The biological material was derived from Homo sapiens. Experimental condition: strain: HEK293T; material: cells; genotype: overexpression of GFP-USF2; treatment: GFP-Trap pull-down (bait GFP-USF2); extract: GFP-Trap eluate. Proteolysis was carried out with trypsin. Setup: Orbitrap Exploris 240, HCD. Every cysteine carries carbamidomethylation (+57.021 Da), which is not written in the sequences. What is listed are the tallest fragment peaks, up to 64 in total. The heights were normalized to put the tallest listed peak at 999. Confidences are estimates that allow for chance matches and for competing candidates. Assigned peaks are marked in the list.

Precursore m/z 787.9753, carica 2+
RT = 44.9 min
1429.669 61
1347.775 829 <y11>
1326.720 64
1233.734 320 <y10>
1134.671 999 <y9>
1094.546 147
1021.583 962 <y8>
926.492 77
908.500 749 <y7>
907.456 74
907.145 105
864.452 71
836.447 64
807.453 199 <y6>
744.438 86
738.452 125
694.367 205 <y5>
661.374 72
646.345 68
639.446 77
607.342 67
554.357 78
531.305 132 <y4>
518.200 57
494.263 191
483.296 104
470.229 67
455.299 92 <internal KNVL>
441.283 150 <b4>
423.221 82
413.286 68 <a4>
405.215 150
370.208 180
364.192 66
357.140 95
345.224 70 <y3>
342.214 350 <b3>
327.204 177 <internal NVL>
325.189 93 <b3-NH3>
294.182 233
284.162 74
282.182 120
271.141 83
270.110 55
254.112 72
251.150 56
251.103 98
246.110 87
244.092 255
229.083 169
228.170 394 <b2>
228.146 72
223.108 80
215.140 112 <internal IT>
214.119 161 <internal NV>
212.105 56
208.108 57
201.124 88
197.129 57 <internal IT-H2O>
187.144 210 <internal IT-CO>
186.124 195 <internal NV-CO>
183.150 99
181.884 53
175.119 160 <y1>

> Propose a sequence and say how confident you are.
VKNVLITLYWLGR - 99%